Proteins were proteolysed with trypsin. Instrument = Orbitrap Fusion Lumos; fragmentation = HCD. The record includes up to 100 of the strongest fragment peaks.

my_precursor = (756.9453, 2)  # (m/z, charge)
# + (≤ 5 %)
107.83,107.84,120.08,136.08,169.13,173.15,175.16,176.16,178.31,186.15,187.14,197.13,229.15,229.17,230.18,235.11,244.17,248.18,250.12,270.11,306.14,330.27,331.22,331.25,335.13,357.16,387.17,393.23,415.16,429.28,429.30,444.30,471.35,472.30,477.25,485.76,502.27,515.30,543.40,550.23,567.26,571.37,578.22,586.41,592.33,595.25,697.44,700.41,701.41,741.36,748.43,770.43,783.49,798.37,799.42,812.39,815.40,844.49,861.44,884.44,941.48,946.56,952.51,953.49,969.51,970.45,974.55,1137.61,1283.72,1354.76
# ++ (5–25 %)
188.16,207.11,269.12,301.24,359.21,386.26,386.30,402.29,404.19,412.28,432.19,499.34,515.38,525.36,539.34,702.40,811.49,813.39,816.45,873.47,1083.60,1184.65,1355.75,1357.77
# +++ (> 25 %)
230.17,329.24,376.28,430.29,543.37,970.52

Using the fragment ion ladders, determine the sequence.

The precursor is at m/z 756.9453, its charge is 2+, and its neutral mass is 1511.876 Da.

The y-ion series, read from the C-terminus, with a start of 19.018 (water plus a proton):
y1 376.28: +357.26 = K(+229.16)
y2 539.34: +163.06 = Y
y3 702.40: +163.06 = Y
y4 816.45: +114.05 = N
y5 873.47: +57.02 = G
y6 970.52: +97.05 = P
y7 1083.60: +113.08 = L/I
y8 1184.65: +101.05 = T
Spacing between the final y ion and MH+: 328.23 = V with the terminal +229.16

b series, N-terminal residue first, counted from a proton (1.007):
b1 329.24: +328.23 = V with the terminal +229.16
b2 430.29: +101.05 = T
b3 543.37: +113.08 = L/I
b5 697.44: +154.07 = a gap consistent with G + P
b6 811.49: +114.05 = N
b7 974.55: +163.06 = Y
b8 1137.61: +163.06 = Y
Delta (MH+ - H2O - last b): 357.26 = K(+229.16)

Record: peptide [TMT6plex]-VTIPGNYYK[TMT6plex], matched; mass 1511.875 Da, calculated. Caveat: nothing in these steps tells L from I.

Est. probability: 99%
Peak labels:
136.08	immonium Y
230.17	intact tag
269.12	int(PGN)
301.24	a1
329.24	b1
335.13	int(GNY)
376.28	y1
402.29	a2
412.28	b2-H2O
430.29	b2
432.19	int(PGNY)
477.25	y6-NH3++
485.76	y6++
515.38	a3
525.36	b3-H2O
539.34	y2
543.37	b3
595.25	int(PGNYY)
697.44	b5
702.40	y3
748.43	p-NH3++
783.49	a6
799.42	y4-NH3
811.49	b6
816.45	y4
873.47	y5
946.56	a7
953.49	y6-NH3
970.52	y6
974.55	b7
1083.60	y7
1137.61	b8
1184.65	y8